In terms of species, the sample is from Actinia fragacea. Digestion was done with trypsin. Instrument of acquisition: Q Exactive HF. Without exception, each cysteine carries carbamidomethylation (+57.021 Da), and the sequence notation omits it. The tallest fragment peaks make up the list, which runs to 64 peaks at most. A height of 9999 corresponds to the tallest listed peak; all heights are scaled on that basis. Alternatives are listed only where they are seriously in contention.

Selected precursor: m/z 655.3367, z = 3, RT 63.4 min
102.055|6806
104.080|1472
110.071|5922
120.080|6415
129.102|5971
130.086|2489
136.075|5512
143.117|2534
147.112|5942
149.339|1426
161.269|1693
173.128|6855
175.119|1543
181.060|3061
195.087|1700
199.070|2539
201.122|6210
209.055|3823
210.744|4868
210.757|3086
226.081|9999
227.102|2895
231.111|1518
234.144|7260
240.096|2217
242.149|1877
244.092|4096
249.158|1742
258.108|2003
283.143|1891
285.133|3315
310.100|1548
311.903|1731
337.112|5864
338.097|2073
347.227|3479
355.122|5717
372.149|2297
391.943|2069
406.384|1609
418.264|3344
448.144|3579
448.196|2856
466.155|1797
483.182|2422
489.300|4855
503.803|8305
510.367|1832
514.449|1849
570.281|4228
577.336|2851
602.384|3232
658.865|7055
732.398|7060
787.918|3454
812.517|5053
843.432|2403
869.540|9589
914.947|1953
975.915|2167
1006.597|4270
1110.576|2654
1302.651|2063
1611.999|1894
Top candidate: ENEQFYFHGPILAALSK - 0.99
Monoisotopic mass: 1962.9840 Da
Error: +2.2 ppm
Share of listed intensity explained: 64%
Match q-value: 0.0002
Precursor neutral mass: 1962.988 Da
Stretches of unproven order: E1-N2, E3-Q4, P10-I11
Matched peaks: a(1) 102.055, imm H 110.071, imm F 120.080, y(1)-H2O 129.102, y(1)-NH3 130.086, imm Y 136.075, y(1) 147.112, internal-HG 195.087, y(4)-NH3^2+ 201.122, b(2)-H2O 226.081, y(2) 234.144, internal-EQ-H2O 240.096, b(2) 244.092, internal-EQ 258.108, internal-FH 285.133, y(3) 347.227, b(3)-H2O 355.122, internal-NEQ 372.149, y(4) 418.264, internal-YFH 448.196, b(4)-H2O 483.182, y(5) 489.300, y(10)^2+ 503.803, y(11)^2+ 577.336, y(6) 602.384, y(12)^2+ 658.865, y(13)^2+ 732.398, y(14)-NH3^2+ 787.918, y(8) 812.517, y(9) 869.540, y(10) 1006.597